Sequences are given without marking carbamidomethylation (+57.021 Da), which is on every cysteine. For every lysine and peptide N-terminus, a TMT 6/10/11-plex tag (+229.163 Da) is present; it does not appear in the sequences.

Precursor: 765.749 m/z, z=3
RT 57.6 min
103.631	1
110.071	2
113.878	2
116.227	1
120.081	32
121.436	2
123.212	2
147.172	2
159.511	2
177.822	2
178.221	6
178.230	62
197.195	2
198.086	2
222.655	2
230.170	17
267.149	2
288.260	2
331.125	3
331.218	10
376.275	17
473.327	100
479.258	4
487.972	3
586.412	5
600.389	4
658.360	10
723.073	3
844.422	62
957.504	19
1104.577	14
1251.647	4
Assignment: TPTEADIFFGADNTIPK
Match confidence: 0.99
Other candidates: -
Mods: only the fixed ones
Formula: C99[13C]8H165N21[15N]2O32
Monoisotopic mass: 2294.2200 Da
Intensity explained: 73%
From protein: Calcium-binding and spermatid-specific protein 1 (Cabs1, Q68FX6)
Location: 20-36
Measured neutral mass: 2294.225 Da
Residues the ladder does not order: P2-E4, A5-D6, G10-T14
Interpreted peaks: 120.081 -> immonium F, 230.170 -> cleaved tag, 331.125 -> int DNT, 331.218 -> b1, 376.275 -> y1, 473.327 -> y2, 586.412 -> y3, 658.360 -> b4, 844.422 -> b6, 957.504 -> b7, 1104.577 -> b8, 1251.647 -> b9

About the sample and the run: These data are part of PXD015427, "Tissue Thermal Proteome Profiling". Taxon: Rattus norvegicus. Peptides were generated by digestion with trypsin. Which instrument and fragmentation? Q Exactive and HCD.